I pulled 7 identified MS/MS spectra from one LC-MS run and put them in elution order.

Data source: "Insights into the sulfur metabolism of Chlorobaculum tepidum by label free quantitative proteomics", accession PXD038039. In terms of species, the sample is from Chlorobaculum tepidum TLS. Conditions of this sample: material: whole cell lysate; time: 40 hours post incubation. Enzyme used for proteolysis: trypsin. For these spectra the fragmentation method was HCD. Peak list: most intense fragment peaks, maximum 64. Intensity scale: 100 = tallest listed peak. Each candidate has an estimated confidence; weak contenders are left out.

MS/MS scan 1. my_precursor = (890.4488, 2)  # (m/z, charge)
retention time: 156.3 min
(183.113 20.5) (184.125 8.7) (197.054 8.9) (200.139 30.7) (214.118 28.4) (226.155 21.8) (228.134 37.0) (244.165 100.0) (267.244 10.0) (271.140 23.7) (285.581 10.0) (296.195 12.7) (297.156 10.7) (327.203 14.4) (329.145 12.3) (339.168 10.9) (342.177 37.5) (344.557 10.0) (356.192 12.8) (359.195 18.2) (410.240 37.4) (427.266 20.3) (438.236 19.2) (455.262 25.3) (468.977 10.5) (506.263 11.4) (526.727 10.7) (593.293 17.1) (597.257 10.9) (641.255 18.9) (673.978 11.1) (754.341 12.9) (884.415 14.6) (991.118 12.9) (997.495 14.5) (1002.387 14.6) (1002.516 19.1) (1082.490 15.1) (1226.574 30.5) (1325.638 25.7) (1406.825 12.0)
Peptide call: AGVNIVNDISGFSFDPK (prob. 0.99)
Calculated mass: 1778.8839 Da
Explained intensity: 63%
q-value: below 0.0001
From protein: Dihydropteroate synthase (folP, Q8KBS7)
Identified fragments:
(183.113 20.5)[?] (184.125 8.7)[?] (197.054 8.9)[?] (200.139 30.7)[a3+] (214.118 28.4)[VN internal] (226.155 21.8)[y2-H2O+] (228.134 37.0)[b3+] (244.165 100.0)[y2+] (267.244 10.0)[?] (271.140 23.7)[GVN internal] (285.581 10.0)[?] (296.195 12.7)[?] (297.156 10.7)[?] (327.203 14.4)[VNI internal] (329.145 12.3)[VND internal] (339.168 10.9)[?] (342.177 37.5)[b4+] (344.557 10.0)[?] (356.192 12.8)[?] (359.195 18.2)[y3+] (410.240 37.4)[?] (427.266 20.3)[a5+] (438.236 19.2)[b5-NH3+] (455.262 25.3)[b5+] (468.977 10.5)[?] (506.263 11.4)[y4+] (526.727 10.7)[?] (593.293 17.1)[y5+] (597.257 10.9)[?] (641.255 18.9)[?] (673.978 11.1)[?] (754.341 12.9)[?] (884.415 14.6)[y8+] (991.118 12.9)[?] (997.495 14.5)[y9+] (1002.387 14.6)[?] (1002.516 19.1)[?] (1082.490 15.1)[?] (1226.574 30.5)[y11+] (1325.638 25.7)[y12+] (1406.825 12.0)[?]

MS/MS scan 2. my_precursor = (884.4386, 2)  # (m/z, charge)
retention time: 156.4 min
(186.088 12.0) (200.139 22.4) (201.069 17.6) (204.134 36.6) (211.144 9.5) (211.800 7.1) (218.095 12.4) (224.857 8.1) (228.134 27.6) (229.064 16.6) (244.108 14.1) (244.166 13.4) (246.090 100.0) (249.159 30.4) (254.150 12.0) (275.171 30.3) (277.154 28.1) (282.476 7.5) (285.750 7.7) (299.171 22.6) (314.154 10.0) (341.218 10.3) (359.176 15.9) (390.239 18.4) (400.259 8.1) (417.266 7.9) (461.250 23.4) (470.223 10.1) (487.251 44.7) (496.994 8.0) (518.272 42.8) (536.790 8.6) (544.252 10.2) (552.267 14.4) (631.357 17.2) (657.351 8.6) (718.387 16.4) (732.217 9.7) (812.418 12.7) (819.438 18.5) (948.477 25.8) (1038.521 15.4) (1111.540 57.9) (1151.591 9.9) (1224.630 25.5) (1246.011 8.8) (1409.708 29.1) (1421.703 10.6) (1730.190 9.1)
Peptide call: MNIGQLYETSLGWAGK (prob. 0.99)
Calculated mass: 1766.8662 Da
Explained intensity: 61%
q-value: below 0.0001
From protein: DNA-directed RNA polymerase subunit beta (rpoB, Q8KG15)
Identified fragments:
(186.088 12.0)[GQ internal] (200.139 22.4)[NI-CO internal] (201.069 17.6)[?] (204.134 36.6)[y2+] (211.144 9.5)[?] (211.800 7.1)[?] (218.095 12.4)[a2+] (224.857 8.1)[?] (228.134 27.6)[NI internal] (229.064 16.6)[b2-NH3+] (244.108 14.1)[GW internal] (244.166 13.4)[?] (246.090 100.0)[b2+] (249.159 30.4)[?] (254.150 12.0)[?] (275.171 30.3)[y3+] (277.154 28.1)[?] (282.476 7.5)[?] (285.750 7.7)[?] (299.171 22.6)[IGQ internal] (314.154 10.0)[?] (341.218 10.3)[?] (359.176 15.9)[b3+] (390.239 18.4)[?] (400.259 8.1)[?] (417.266 7.9)[?] (461.250 23.4)[y4+] (470.223 10.1)[?] (487.251 44.7)[?] (496.994 8.0)[?] (518.272 42.8)[y5+] (536.790 8.6)[?] (544.252 10.2)[b5+] (552.267 14.4)[?] (631.357 17.2)[y6+] (657.351 8.6)[?] (718.387 16.4)[y7+] (732.217 9.7)[?] (812.418 12.7)[?] (819.438 18.5)[y8+] (948.477 25.8)[y9+] (1038.521 15.4)[?] (1111.540 57.9)[y10+] (1151.591 9.9)[?] (1224.630 25.5)[y11+] (1246.011 8.8)[?] (1409.708 29.1)[y13+] (1421.703 10.6)[?] (1730.190 9.1)[?]
Another precursor seems to contribute: YILVQLPEPLDPENK (2+), giving b2+ 277.154, b3+ 390.239, y4+ 487.251, y7+ 812.418, y10+ 1151.591

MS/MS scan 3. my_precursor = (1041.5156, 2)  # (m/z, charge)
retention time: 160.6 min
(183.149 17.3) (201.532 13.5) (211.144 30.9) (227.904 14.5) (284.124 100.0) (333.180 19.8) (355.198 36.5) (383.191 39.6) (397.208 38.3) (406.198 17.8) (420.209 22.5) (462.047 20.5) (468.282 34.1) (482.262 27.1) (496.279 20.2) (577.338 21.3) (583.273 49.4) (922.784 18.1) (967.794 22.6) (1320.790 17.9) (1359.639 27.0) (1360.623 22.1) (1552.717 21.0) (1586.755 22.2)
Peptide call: LPADVVQLEYELEYGTDK (prob. 0.90)
Calculated mass: 2081.0205 Da
Explained intensity: 69%
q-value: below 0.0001
From protein: Adenine phosphoribosyltransferase (apt, Q8KFM9)
Identified fragments:
(183.149 17.3)[a2+] (201.532 13.5)[?] (211.144 30.9)[b2+] (227.904 14.5)[?] (284.124 100.0)[PAD internal] (333.180 19.8)[?] (355.198 36.5)[?] (383.191 39.6)[PADV internal] (397.208 38.3)[b4+] (406.198 17.8)[LEY internal] (420.209 22.5)[y4+] (462.047 20.5)[?] (468.282 34.1)[a5+] (482.262 27.1)[PADVV internal] (496.279 20.2)[b5+] (577.338 21.3)[b6-H2O+] (583.273 49.4)[y5+] (922.784 18.1)[?] (967.794 22.6)[?] (1320.790 17.9)[?] (1359.639 27.0)[y11+] (1360.623 22.1)[?] (1552.717 21.0)[?] (1586.755 22.2)[y13+]

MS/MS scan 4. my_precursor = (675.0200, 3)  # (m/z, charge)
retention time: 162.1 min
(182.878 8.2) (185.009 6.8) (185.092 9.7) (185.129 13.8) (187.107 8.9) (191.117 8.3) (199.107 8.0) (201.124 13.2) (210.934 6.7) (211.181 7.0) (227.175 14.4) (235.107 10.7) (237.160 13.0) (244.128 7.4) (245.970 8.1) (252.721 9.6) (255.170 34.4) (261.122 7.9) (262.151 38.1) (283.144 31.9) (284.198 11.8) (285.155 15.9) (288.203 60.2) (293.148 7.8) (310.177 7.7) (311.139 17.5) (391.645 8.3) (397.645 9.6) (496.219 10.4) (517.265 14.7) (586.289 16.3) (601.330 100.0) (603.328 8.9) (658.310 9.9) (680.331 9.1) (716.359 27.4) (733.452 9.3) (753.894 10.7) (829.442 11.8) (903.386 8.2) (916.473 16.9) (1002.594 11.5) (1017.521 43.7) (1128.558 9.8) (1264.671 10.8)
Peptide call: YFNAVIAVQTSLDPTDLR (prob. 0.90)
Calculated mass: 2022.0422 Da
Explained intensity: 54%
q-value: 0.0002
From protein: 2-amino-4-hydroxy-6-hydroxymethyldihydropteridine pyrophosphokinase (folK, Q8KB53)
Identified fragments:
(182.878 8.2)[?] (185.009 6.8)[?] (185.092 9.7)[?] (185.129 13.8)[IA internal] (187.107 8.9)[?] (191.117 8.3)[?] (199.107 8.0)[PT internal] (201.124 13.2)[SL internal] (210.934 6.7)[?] (211.181 7.0)[?] (227.175 14.4)[?] (235.107 10.7)[?] (237.160 13.0)[?] (244.128 7.4)[y4-NH3++] (245.970 8.1)[?] (252.721 9.6)[?] (255.170 34.4)[?] (261.122 7.9)[?] (262.151 38.1)[?] (283.144 31.9)[a2+] (284.198 11.8)[AVI internal] (285.155 15.9)[NAV internal] (288.203 60.2)[y2+] (293.148 7.8)[?] (310.177 7.7)[?] (311.139 17.5)[b2+] (391.645 8.3)[?] (397.645 9.6)[?] (496.219 10.4)[b4+] (517.265 14.7)[?] (586.289 16.3)[?] (601.330 100.0)[y5+] (603.328 8.9)[?] (658.310 9.9)[?] (680.331 9.1)[?] (716.359 27.4)[y6+] (733.452 9.3)[?] (753.894 10.7)[?] (829.442 11.8)[y7+] (903.386 8.2)[?] (916.473 16.9)[y8+] (1002.594 11.5)[?] (1017.521 43.7)[y9+] (1128.558 9.8)[y10-NH3+] (1264.671 10.8)[?]

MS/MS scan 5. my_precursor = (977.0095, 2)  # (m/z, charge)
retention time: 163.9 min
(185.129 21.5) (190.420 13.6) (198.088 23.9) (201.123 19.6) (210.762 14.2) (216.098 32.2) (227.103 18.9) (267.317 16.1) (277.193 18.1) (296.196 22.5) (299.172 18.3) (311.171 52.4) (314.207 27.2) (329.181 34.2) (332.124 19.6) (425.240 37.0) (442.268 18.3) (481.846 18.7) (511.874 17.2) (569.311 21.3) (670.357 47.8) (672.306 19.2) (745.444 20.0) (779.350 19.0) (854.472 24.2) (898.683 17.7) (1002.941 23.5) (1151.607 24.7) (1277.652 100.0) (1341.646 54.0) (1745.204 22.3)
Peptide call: QSLLAVPGM[Oxidation]GEAITGFAFK (prob. 0.90)
Calculated mass: 1952.0077 Da
Explained intensity: 64%
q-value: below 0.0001
From protein: Peptidyl-prolyl cis-trans isomerase, PpiC-type (CT0203, Q8KFW7)
Identified fragments:
(185.129 21.5)[LA internal] (190.420 13.6)[?] (198.088 23.9)[b2-H2O+] (201.123 19.6)[SL internal] (210.762 14.2)[?] (216.098 32.2)[b2+] (227.103 18.9)[?] (267.317 16.1)[?] (277.193 18.1)[?] (296.196 22.5)[SLL-H2O internal] (299.172 18.3)[?] (311.171 52.4)[b3-H2O+] (314.207 27.2)[SLL internal] (329.181 34.2)[b3+] (332.124 19.6)[?] (425.240 37.0)[b4-NH3+] (442.268 18.3)[b4+] (481.846 18.7)[?] (511.874 17.2)[?] (569.311 21.3)[y5+] (670.357 47.8)[y6+] (672.306 19.2)[?] (745.444 20.0)[?] (779.350 19.0)[?] (854.472 24.2)[y8+] (898.683 17.7)[?] (1002.941 23.5)[?] (1151.607 24.7)[?] (1277.652 100.0)[y13-CH4SO+] (1341.646 54.0)[y13+] (1745.204 22.3)[?]

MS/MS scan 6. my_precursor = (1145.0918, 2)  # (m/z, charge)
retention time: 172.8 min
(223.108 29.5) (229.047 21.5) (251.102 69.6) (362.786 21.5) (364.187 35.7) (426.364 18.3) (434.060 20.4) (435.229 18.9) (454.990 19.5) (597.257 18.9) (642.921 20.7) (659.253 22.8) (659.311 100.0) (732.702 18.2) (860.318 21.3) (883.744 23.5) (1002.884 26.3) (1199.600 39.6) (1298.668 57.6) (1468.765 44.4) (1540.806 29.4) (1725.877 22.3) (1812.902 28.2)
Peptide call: SYILSGEAGLVVNIVDASNPDR (prob. 0.90)
Calculated mass: 2288.1648 Da
Explained intensity: 59%
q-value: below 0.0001
From protein: Ferrous iron transport protein B (feoB-1, Q8KBP3)
Identified fragments:
(223.108 29.5)[a2+] (229.047 21.5)[?] (251.102 69.6)[b2+] (362.786 21.5)[?] (364.187 35.7)[b3+] (426.364 18.3)[?] (434.060 20.4)[?] (435.229 18.9)[?] (454.990 19.5)[?] (597.257 18.9)[?] (642.921 20.7)[?] (659.253 22.8)[?] (659.311 100.0)[y6+] (732.702 18.2)[?] (860.318 21.3)[?] (883.744 23.5)[?] (1002.884 26.3)[?] (1199.600 39.6)[y11+] (1298.668 57.6)[y12+] (1468.765 44.4)[y14+] (1540.806 29.4)[?] (1725.877 22.3)[y17+] (1812.902 28.2)[y18+]

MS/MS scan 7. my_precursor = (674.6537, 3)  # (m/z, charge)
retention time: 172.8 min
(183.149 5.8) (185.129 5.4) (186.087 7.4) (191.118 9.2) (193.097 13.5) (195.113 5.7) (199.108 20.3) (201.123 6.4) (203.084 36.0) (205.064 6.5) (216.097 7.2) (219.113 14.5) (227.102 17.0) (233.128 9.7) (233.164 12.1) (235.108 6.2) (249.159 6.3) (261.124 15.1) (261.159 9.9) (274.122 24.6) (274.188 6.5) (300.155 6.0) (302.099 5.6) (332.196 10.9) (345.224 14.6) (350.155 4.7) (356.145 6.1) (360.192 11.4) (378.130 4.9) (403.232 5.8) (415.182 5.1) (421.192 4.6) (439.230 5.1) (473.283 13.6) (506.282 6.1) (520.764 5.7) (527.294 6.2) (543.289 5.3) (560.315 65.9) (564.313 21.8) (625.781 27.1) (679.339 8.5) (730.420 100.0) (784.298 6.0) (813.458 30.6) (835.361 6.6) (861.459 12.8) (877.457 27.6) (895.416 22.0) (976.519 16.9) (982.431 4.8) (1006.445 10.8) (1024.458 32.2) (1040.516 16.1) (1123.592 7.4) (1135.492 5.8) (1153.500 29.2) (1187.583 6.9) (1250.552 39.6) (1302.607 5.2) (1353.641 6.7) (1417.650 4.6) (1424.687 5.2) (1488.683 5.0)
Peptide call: AMAFLADDFYM[Oxidation]GLSQAVR (prob. 0.99)
Calculated mass: 2020.9387 Da
Explained intensity: 60%
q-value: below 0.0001
From protein: Bacteriochlorophyllide d C-20 methyltransferase (bchU, Q8KGE0)
Identified fragments:
(183.149 5.8)[?] (185.129 5.4)[LA internal] (186.087 7.4)[?] (191.118 9.2)[AF-CO internal] (193.097 13.5)[?] (195.113 5.7)[?] (199.108 20.3)[?] (201.123 6.4)[LS internal] (203.084 36.0)[b2+] (205.064 6.5)[M[Oxidation]G internal] (216.097 7.2)[SQ internal] (219.113 14.5)[AF internal] (227.102 17.0)[?] (233.128 9.7)[?] (233.164 12.1)[FL-CO internal] (235.108 6.2)[?] (249.159 6.3)[?] (261.124 15.1)[?] (261.159 9.9)[FL internal] (274.122 24.6)[b3+] (274.188 6.5)[y2+] (300.155 6.0)[LAD internal] (302.099 5.6)[ADD internal] (332.196 10.9)[AFL internal] (345.224 14.6)[y3+] (350.155 4.7)[MAF internal] (356.145 6.1)[?] (360.192 11.4)[?] (378.130 4.9)[DDF internal] (403.232 5.8)[AFLA internal] (415.182 5.1)[LADD internal] (421.192 4.6)[b4+] (439.230 5.1)[y8++] (473.283 13.6)[y4+] (506.282 6.1)[?] (520.764 5.7)[y9++] (527.294 6.2)[?] (543.289 5.3)[y5-NH3+] (560.315 65.9)[y5+] (564.313 21.8)[?] (625.781 27.1)[?] (679.339 8.5)[?] (730.420 100.0)[y7+] (784.298 6.0)[?] (813.458 30.6)[y8-CH4SO+] (835.361 6.6)[b8+] (861.459 12.8)[?] (877.457 27.6)[y8+] (895.416 22.0)[?] (976.519 16.9)[y9-CH4SO+] (982.431 4.8)[b9+] (1006.445 10.8)[?] (1024.458 32.2)[?] (1040.516 16.1)[y9+] (1123.592 7.4)[y10-CH4SO+] (1135.492 5.8)[?] (1153.500 29.2)[?] (1187.583 6.9)[y10+] (1250.552 39.6)[?] (1302.607 5.2)[y11+] (1353.641 6.7)[y12-CH4SO+] (1417.650 4.6)[y12+] (1424.687 5.2)[y13-CH4SO+] (1488.683 5.0)[y13+]